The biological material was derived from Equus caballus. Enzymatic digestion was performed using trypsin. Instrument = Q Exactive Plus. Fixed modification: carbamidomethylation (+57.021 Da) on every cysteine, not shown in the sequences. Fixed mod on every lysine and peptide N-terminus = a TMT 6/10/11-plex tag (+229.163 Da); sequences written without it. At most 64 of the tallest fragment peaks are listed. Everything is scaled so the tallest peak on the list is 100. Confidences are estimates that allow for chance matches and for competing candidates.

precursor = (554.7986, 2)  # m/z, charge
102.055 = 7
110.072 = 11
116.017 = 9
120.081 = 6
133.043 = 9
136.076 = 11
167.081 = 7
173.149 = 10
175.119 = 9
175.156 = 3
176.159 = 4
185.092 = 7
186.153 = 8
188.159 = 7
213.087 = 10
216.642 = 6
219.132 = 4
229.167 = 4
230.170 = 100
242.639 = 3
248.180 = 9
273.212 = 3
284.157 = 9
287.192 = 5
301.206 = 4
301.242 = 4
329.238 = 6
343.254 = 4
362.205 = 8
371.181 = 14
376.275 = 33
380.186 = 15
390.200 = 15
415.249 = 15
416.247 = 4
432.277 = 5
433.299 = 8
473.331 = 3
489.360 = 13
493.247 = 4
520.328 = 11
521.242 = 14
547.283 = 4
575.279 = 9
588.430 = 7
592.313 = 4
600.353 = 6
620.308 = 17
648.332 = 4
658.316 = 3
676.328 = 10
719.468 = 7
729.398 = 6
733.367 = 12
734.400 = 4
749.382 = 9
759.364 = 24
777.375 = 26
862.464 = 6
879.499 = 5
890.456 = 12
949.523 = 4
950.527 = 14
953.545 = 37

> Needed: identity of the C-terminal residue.
S = serine.

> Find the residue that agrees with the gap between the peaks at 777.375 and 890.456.
The interval measures 113.081 and matches leucine or isoleucine (L/I), residue mass 113.084.

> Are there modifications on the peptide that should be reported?
No modification to report.

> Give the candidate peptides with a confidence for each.
GQCTTLIS
How sure: secure, 99%
Close rivals: none found

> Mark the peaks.
230.170 is whole tag, 777.375 is b5, 759.364 is b5-H2O, 415.249 is b2, 890.456 is b6, 676.328 is b4, 133.043 is immonium C(cam), 749.382 is a5, 575.279 is b3, 862.464 is a6, 287.192 is b1, 219.132 is y2, 648.332 is a4, 547.283 is a3, 658.316 is b4-H2O

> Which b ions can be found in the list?
b1, b2, b3, b4, b5 and b6.